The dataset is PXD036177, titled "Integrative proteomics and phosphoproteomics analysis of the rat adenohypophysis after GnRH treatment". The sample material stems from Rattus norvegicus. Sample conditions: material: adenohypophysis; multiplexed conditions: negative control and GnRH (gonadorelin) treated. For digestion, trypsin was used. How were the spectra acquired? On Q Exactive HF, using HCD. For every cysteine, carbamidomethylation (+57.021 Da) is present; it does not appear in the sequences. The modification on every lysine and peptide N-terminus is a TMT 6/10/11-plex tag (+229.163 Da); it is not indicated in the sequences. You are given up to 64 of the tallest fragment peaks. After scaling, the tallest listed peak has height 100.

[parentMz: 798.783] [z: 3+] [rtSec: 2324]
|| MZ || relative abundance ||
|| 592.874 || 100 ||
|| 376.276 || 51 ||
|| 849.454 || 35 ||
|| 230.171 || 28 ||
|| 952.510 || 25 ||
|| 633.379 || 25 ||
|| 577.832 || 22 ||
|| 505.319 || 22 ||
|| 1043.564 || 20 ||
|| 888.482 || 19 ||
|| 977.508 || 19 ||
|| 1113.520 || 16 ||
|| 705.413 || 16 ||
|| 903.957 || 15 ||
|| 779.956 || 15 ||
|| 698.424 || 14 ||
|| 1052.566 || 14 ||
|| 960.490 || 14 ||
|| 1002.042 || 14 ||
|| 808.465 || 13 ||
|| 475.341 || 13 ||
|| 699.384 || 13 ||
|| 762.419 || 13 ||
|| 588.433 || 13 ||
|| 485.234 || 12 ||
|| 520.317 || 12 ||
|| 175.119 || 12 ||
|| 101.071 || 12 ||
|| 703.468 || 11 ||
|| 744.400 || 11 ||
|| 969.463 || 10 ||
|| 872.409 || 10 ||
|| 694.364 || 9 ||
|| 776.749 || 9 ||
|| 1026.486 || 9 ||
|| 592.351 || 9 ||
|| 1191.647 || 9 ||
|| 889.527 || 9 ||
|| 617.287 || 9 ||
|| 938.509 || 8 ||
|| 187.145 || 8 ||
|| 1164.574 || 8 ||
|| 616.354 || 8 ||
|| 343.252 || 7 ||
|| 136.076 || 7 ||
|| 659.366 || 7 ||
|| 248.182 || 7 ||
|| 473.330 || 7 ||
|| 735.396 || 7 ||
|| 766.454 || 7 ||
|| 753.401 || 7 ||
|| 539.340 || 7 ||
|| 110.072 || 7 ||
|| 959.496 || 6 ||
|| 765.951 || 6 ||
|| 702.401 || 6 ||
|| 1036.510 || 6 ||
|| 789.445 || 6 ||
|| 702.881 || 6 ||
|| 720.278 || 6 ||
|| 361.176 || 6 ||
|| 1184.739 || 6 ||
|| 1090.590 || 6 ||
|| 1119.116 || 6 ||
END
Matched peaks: 376.276 y1; 475.341 y2; 588.433 y3; 703.468 y4; 889.527 y5; 520.317 b5²⁺; 577.832 b6²⁺; 659.366 b7²⁺; 702.881 b8²⁺; 753.401 b9²⁺; 903.957 b11²⁺; 960.490 b12²⁺; 694.364 b8-NH3²⁺; 744.400 b9-H2O²⁺; 110.072 immonium H; 136.076 immonium Y; 230.171 cleaved tag
Match: KTHVDDYSTWDIVK
P(correct): 0.99
Calculated monoisotopic mass: 2393.3199 Da
Explained intensity: 28%
Bond coverage: 9 of 13
From protein: Palmitoyltransferase ZDHHC17 (Zdhhc17, E9PTT0)
Position in protein: 40-53
Protein's organism: Rattus norvegicus
Residues the ladder does not order: K1-D5
Looks chimeric with: ILGENAKPNYGCQVTIQSEQEK/4 at m/z 799.19, with 505.319 y2; 633.379 y3; 762.419 y4; 849.454 y5; 977.508 y6; 1090.590 y7; 1184.739 b7; 1191.647 y8